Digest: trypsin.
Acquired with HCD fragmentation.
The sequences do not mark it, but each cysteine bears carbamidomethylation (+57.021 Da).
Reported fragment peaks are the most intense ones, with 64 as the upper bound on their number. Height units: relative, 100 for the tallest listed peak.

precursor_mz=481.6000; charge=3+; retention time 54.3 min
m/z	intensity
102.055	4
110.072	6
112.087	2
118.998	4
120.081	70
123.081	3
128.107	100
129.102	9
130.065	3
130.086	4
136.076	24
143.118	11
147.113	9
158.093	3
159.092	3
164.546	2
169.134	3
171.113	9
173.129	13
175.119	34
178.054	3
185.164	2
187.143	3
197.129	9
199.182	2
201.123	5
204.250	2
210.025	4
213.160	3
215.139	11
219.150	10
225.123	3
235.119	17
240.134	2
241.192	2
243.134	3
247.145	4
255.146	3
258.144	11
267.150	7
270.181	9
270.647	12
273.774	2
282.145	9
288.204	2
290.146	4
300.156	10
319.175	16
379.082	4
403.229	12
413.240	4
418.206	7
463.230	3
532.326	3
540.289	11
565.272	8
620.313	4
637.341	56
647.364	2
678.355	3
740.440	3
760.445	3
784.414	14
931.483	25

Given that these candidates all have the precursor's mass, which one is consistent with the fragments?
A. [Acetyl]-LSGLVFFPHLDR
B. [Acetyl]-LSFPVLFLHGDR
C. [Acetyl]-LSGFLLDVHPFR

Which one? A, [Acetyl]-LSGLVFFPHLDR.

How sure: confident, 99%
Fragment annotation:
  110.07 Imm-H
  112.09 Imm-R-NH3
  120.08 Imm-F
  128.11 a1
  143.12 internal-GL-CO
  158.09 y1-NH3
  171.11 internal-GL
  175.12 y1
  185.16 internal-LV-CO
  213.16 internal-LV
  215.14 a2
  219.15 internal-VF-CO
  225.12 b2-H2O
  235.12 internal-PH
  240.13 internal-SGL-H2O
  243.13 b2
  247.15 internal-VF
  258.14 internal-SGL
  270.18 internal-GLV
  270.65 y4++
  282.15 b3-H2O
  290.15 y2
  300.16 b3
  319.18 y5++
  403.23 y3
  413.24 b4
  463.23 internal-PHLD
  540.29 y4
  620.31 y5-NH3
  637.34 y5
  784.41 y6
  931.48 y7